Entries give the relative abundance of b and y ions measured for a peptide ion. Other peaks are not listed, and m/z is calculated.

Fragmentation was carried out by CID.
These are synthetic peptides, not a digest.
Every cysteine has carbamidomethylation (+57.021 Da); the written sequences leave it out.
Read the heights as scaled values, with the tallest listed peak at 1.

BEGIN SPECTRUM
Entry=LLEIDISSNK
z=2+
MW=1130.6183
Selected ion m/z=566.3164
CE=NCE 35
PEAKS
227.175 <0.237> b2
261.156 <0.017> y2
332.169 <0.002> y6(2+)
348.188 <0.073> y3
356.218 <0.170> b3
435.220 <0.196> y4
453.232 <0.055> y8(2+)
469.302 <0.095> b4
548.304 <0.251> y5
584.329 <0.081> b5
663.331 <0.272> y6
697.413 <0.136> b6
776.415 <0.356> y7
784.445 <0.053> b7
871.477 <0.026> b8
905.457 <1.000> y8
985.520 <0.023> b9
1018.542 <0.033> y9
END SPECTRUM

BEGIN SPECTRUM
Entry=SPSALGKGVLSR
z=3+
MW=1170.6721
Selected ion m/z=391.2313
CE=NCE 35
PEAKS
175.119 <0.011> y1
185.092 <0.293> b2
188.121 <0.011> y3(2+)
237.655 <0.006> y4(2+)
262.151 <0.055> y2
266.166 <0.009> y5(2+)
272.124 <0.028> b3
321.184 <0.026> b7(2+)
330.214 <0.062> y6(2+)
343.161 <0.028> b4
349.695 <0.006> b8(2+)
358.724 <0.173> y7(2+)
375.235 <0.224> y3
399.229 <0.010> b9(2+)
415.266 <0.214> y8(2+)
450.785 <0.271> y9(2+)
455.771 <0.066> b10(2+)
456.245 <0.066> b5
474.303 <0.014> y4
494.301 <1.000> y10(2+)
499.287 <0.026> b11(2+)
513.267 <0.013> b6
531.325 <0.096> y5
542.827 <0.106> y11(2+)
641.362 <0.027> b7
659.420 <0.002> y6
698.383 <0.014> b8
716.441 <0.007> y7
797.452 <0.015> b9
829.525 <0.001> y8
910.536 <0.001> b10
END SPECTRUM

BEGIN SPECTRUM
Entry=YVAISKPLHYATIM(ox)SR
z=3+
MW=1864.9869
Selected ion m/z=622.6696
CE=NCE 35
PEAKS
175.119 <0.001> y1
205.097 <0.001> y3(2+)
262.151 <0.018> y2
263.139 <0.082> b2
312.163 <0.007> y5(2+)
334.176 <0.068> b3
380.224 <0.027> b7(2+)
409.186 <0.027> y3
429.213 <0.014> y7(2+)
447.260 <0.028> b4
497.742 <0.033> y8(2+)
505.295 <0.062> b9(2+)
522.270 <0.059> y4
534.292 <0.032> b5
586.827 <0.274> b10(2+)
602.811 <0.136> y10(2+)
623.318 <0.003> y5
662.387 <0.124> b6
666.858 <0.092> y11(2+)
672.869 <0.049> b12(2+)
694.355 <0.111> y6
710.374 <0.278> y12(2+)
729.411 <0.030> b13(2+)
759.440 <0.027> b7
766.916 <0.133> y13(2+)
802.435 <1.000> y14(2+)
802.929 <1.000> b14(2+)
846.445 <0.111> b15(2+)
851.969 <0.034> y15(2+)
857.419 <0.080> y7
872.524 <0.016> b8
994.477 <0.008> y8
1009.583 <0.013> b9
1107.562 <0.002> y9
1204.614 <0.020> y10
1243.683 <0.001> b11
1532.825 <0.001> y13
END SPECTRUM

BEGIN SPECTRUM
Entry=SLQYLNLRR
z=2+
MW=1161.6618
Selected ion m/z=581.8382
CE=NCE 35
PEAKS
175.119 <0.261> y1
201.123 <0.106> b2
279.677 <0.012> y4(2+)
329.182 <0.246> b3
331.220 <0.053> y2
336.219 <0.046> y5(2+)
417.751 <0.151> y6(2+)
444.304 <0.078> y3
481.780 <0.323> y7(2+)
492.245 <0.192> b4
538.322 <0.101> y8(2+)
558.347 <0.182> y4
605.329 <0.049> b5
671.431 <0.099> y5
719.372 <0.030> b6
832.456 <0.036> b7
834.494 <0.138> y6
962.553 <0.049> y7
988.557 <1.000> b8
END SPECTRUM

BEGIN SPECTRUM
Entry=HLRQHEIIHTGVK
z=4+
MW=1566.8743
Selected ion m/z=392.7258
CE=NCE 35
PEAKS
126.079 <0.001> b2(2+)
136.422 <0.005> b3(3+)
147.113 <0.045> y1
152.105 <0.002> y3(2+)
179.108 <0.004> b4(3+)
181.108 <0.004> y5(3+)
202.629 <0.009> y4(2+)
204.129 <0.016> b3(2+)
246.181 <0.013> y2
251.150 <0.056> b2
268.159 <0.026> b4(2+)
271.158 <0.027> y5(2+)
299.512 <0.008> y8(3+)
303.203 <0.042> y3
305.503 <0.010> b7(3+)
327.700 <0.020> y6(2+)
336.688 <0.067> b5(2+)
343.198 <0.055> b8(3+)
384.242 <1.000> y7(2+)
401.209 <0.107> b6(2+)
404.250 <0.124> y4
407.251 <0.024> b3
422.567 <0.061> b10(3+)
439.918 <0.047> y11(3+)
441.574 <0.090> b11(3+)
448.764 <0.011> y8(2+)
457.751 <0.224> b7(2+)
474.597 <0.377> b12(3+)
477.612 <0.083> y12(3+)
514.293 <0.343> b8(2+)
517.293 <0.021> y9(2+)
535.310 <0.015> b4
541.309 <0.040> y5
581.322 <0.006> y10(2+)
654.393 <0.011> y6
659.373 <0.002> y11(2+)
661.857 <0.024> b11(2+)
672.369 <0.004> b5
711.392 <0.002> b12(2+)
767.477 <0.002> y7
801.411 <0.002> b6
914.495 <0.003> b7
1027.580 <0.002> b8
END SPECTRUM

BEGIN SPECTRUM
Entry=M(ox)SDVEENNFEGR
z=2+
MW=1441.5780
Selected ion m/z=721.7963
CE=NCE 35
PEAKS
232.140 <0.126> y2
235.075 <0.093> b2
350.102 <0.176> b3
361.183 <0.194> y3
433.194 <0.003> y7(2+)
449.170 <0.263> b4
508.251 <0.225> y4
547.249 <0.013> y9(2+)
578.213 <0.196> b5
622.294 <0.214> y5
648.279 <0.020> y11(2+)
707.255 <0.154> b6
736.337 <0.402> y6
821.298 <0.075> b7
865.380 <0.633> y7
935.341 <0.084> b8
994.422 <1.000> y8
1082.410 <0.100> b9
1093.491 <0.246> y9
1208.518 <0.179> y10
1211.452 <0.135> b10
1268.474 <0.023> b11
1295.550 <0.034> y11
END SPECTRUM

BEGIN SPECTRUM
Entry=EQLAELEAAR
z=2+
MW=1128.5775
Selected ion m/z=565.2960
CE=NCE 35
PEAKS
175.119 <0.061> y1
246.156 <0.162> y2
258.108 <0.060> b2
280.164 <0.002> y5(2+)
317.193 <0.427> y3
344.685 <0.014> y6(2+)
371.193 <0.049> b3
380.203 <0.004> y7(2+)
436.745 <0.178> y8(2+)
442.230 <0.045> b4
446.236 <0.630> y4
500.775 <0.013> y9(2+)
559.320 <1.000> y5
571.272 <0.010> b5
684.356 <0.036> b6
688.362 <0.985> y6
759.400 <0.541> y7
813.399 <0.040> b7
872.484 <0.368> y8
884.436 <0.023> b8
955.473 <0.026> b9
1000.542 <0.002> y9
END SPECTRUM

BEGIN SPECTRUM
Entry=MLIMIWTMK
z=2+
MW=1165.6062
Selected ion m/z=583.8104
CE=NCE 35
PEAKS
245.132 <0.373> b2
278.153 <0.049> y2
283.144 <0.013> y4(2+)
339.686 <0.046> y5(2+)
358.216 <0.302> b3
379.201 <0.190> y3
405.206 <0.030> y6(2+)
461.748 <0.189> y7(2+)
489.256 <0.189> b4
518.290 <0.106> y8(2+)
565.280 <0.898> y4
602.340 <0.145> b5
678.364 <0.218> y5
788.420 <0.097> b6
809.405 <0.721> y6
889.467 <0.054> b7
922.489 <1.000> y7
1020.508 <0.082> b8
1035.573 <0.099> y8
END SPECTRUM

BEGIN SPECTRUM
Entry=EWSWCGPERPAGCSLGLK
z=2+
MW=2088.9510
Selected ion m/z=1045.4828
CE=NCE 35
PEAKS
316.129 <0.014> b2
317.218 <0.033> y3
403.161 <0.042> b3
430.302 <0.072> y4
517.334 <0.114> y5
589.241 <0.032> b4
594.314 <0.011> y11(2+)
594.748 <0.011> b9(2+)
642.840 <0.045> y12(2+)
643.275 <0.031> b10(2+)
671.351 <0.141> y13(2+)
677.365 <0.066> y6
707.304 <0.053> b12(2+)
734.387 <0.235> y7
749.271 <0.047> b5
751.366 <0.177> y14(2+)
787.319 <0.042> b13(2+)
805.424 <0.085> y8
806.293 <0.046> b6
844.406 <0.266> y15(2+)
887.377 <0.061> b15(2+)
887.922 <0.604> y16(2+)
902.476 <0.521> y9
903.345 <0.089> b7
915.888 <0.186> b16(2+)
972.430 <0.267> b17(2+)
980.961 <1.000> y17(2+)
1032.388 <0.056> b8
1058.578 <0.350> y10
1187.620 <0.086> y11
1188.489 <0.577> b9
1284.673 <0.183> y12
1285.542 <0.056> b10
1341.694 <0.538> y13
1356.579 <0.234> b11
1413.600 <0.097> b12
1501.725 <0.214> y14
1573.631 <0.114> b13
1660.663 <0.067> b14
1687.804 <0.074> y15
1773.747 <0.191> b15
1774.836 <0.091> y16
1830.769 <0.107> b16
1943.853 <0.116> b17
END SPECTRUM

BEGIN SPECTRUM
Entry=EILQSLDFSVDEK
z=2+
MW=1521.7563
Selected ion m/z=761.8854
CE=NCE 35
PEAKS
243.134 <0.062> b2
276.155 <0.073> y2
356.218 <0.079> b3
391.182 <0.258> y3
476.735 <0.003> y8(2+)
484.277 <0.085> b4
490.251 <0.162> y4
520.251 <0.014> y9(2+)
571.309 <0.075> b5
577.283 <0.419> y5
584.280 <0.139> y10(2+)
640.822 <0.598> y11(2+)
684.393 <0.111> b6
697.364 <0.023> y12(2+)
724.351 <0.344> y6
799.420 <0.086> b7
839.378 <0.827> y7
946.488 <0.119> b8
952.462 <0.346> y8
1033.520 <0.050> b9
1039.494 <1.000> y9
1132.589 <0.051> b10
1167.553 <0.284> y10
1247.615 <0.069> b11
1280.637 <0.207> y11
1376.658 <0.047> b12
1393.721 <0.001> y12
END SPECTRUM

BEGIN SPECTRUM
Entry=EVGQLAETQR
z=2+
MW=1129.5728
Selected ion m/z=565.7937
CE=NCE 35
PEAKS
175.119 <0.027> y1
229.118 <0.038> b2
286.140 <0.019> b3
302.656 <0.001> y5(2+)
303.178 <0.088> y2
359.198 <0.004> y6(2+)
404.225 <0.372> y3
414.198 <0.074> b4
423.227 <0.022> y7(2+)
451.738 <0.140> y8(2+)
501.272 <0.021> y9(2+)
527.282 <0.134> b5
533.268 <0.658> y4
598.320 <0.075> b6
604.305 <1.000> y5
717.389 <0.631> y6
727.362 <0.059> b7
828.410 <0.021> b8
845.448 <0.030> y7
902.469 <0.272> y8
956.468 <0.024> b9
1001.537 <0.001> y9
END SPECTRUM

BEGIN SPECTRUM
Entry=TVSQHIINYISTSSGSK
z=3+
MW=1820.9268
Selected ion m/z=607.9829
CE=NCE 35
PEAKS
201.123 <0.034> b2
233.119 <0.001> y5(2+)
234.145 <0.005> y2
277.140 <0.005> b5(2+)
283.643 <0.001> y6(2+)
288.155 <0.002> b3
291.166 <0.015> y3
327.159 <0.013> y7(2+)
333.682 <0.002> b6(2+)
378.198 <0.043> y4
383.701 <0.031> y8(2+)
390.224 <0.026> b7(2+)
416.214 <0.003> b4
447.246 <0.036> b8(2+)
465.230 <0.106> y5
465.232 <0.106> y9(2+)
522.254 <0.046> y10(2+)
528.777 <0.296> b9(2+)
553.273 <0.008> b5
566.278 <0.156> y6
578.796 <0.025> y11(2+)
585.319 <0.508> b10(2+)
628.835 <0.091> b11(2+)
635.338 <0.030> y12(2+)
653.310 <1.000> y7
666.357 <0.025> b6
679.359 <0.023> b12(2+)
703.867 <0.011> y13(2+)
766.391 <0.204> b14(2+)
766.394 <0.204> y8
779.441 <0.056> b7
794.902 <0.015> b15(2+)
811.413 <0.698> y15(2+)
860.947 <0.005> y16(2+)
893.484 <0.041> b8
929.457 <0.047> y9
1043.500 <0.036> y10
1056.547 <0.162> b9
1156.584 <0.003> y11
1169.631 <0.011> b10
1269.668 <0.001> y12
1406.727 <0.001> y13
END SPECTRUM

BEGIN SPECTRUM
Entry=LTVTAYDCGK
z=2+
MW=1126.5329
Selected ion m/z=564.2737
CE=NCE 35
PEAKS
204.134 <0.011> y2
215.139 <0.171> b2
314.207 <0.019> b3
357.150 <0.005> y6(2+)
364.165 <0.095> y3
407.674 <0.005> y7(2+)
415.255 <0.149> b4
457.208 <0.289> y8(2+)
479.192 <0.217> y4
486.292 <0.179> b5
507.732 <0.030> y9(2+)
642.255 <0.885> y5
649.356 <0.050> b6
713.292 <0.583> y6
764.383 <0.057> b7
814.340 <1.000> y7
913.408 <0.803> y8
924.413 <0.015> b8
981.435 <0.009> b9
1014.456 <0.061> y9
END SPECTRUM